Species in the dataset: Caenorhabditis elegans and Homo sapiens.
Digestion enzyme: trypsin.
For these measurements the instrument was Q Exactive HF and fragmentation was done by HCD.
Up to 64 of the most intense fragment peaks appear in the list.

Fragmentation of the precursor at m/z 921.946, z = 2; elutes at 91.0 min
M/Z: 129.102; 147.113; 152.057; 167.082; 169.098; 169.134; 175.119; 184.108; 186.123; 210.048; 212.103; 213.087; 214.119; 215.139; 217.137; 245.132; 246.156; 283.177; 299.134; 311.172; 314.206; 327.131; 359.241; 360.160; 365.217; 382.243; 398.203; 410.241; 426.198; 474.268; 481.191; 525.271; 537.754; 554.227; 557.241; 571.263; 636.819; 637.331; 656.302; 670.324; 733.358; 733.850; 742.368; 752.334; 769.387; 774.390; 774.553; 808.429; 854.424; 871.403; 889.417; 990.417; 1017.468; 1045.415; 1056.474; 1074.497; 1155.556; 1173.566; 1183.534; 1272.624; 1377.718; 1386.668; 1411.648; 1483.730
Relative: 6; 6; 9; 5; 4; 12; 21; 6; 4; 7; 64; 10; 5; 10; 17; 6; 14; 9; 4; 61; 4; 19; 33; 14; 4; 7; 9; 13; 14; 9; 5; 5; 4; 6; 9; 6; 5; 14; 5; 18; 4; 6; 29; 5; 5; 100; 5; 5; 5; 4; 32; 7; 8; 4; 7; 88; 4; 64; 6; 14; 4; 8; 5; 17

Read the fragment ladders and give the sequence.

The 2+ precursor at m/z 921.946 corresponds to a neutral mass of 1841.877 Da.

With water plus a proton (19.018) as the starting point, the y ladder from the C-terminus reads:
y1 175.119: +156.101 = R
y2 246.156: +71.037 = A
y3 359.241: +113.085 = L/I
y4 474.268: +115.027 = D
y5 637.331: +163.063 = Y
y6 774.390: +137.059 = H
y7 889.417: +115.027 = tentatively D
y8 1017.468: +128.051 = Q
y9 1074.497: +57.029 = G
y10 1173.566: +99.069 = V
y11 1272.624: +99.058 = V
y12 1386.668: +114.044 = N
y13 1483.730: +97.062 = P
Subtracting the last y ion from MH+: 359.15 = unidentified residues

b ions read from the N-terminal end; the starting point is a proton (1.007):
b2 245.132: +244.125 = a gap, perhaps F + P, or L/I + M
b3 360.160: +115.028 = D
b ion 670.324: +310.164 = unidentified residues
b ion 769.387: +99.063 = V

These singly charged ions give only part of the sequence: [gap 244.125]DPNVVGQ[gap 115.027]HYDLAR. Each L may be isoleucine.

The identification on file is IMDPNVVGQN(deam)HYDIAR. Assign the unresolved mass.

IM accounts for the 244.125 gap (calc. 244.125).
N(deam) accounts for the 115.027 gap (calc. 115.027).
Peptide mass: 1841.873 Da (calculated).

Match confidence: 99%
Annotated peaks:
- y1, 175.119
- PN-28 internal, 184.108
- NV-28 internal, 186.123
- PN internal, 212.103
- DP internal, 213.087
- NV internal, 214.119
- a2, 217.137
- b2, 245.132
- y2, 246.156
- PNV internal, 311.172
- DPN internal, 327.131
- y3, 359.241
- b3, 360.160
- PNVV internal, 410.241
- DPNV internal, 426.198
- y4, 474.268
- y9^2, 537.754
- b5-17, 554.227
- y11^2, 636.819
- y5, 637.331
- b6, 670.324
- y13-18^2, 733.358
- y13-17^2, 733.850
- y13^2, 742.368
- b7, 769.387
- y6, 774.390
- y7-18, 871.403
- y7, 889.417
- y8, 1017.468
- y9, 1074.497
- y10-18, 1155.556
- y10, 1173.566
- y11, 1272.624
- y12, 1386.668
- y13, 1483.730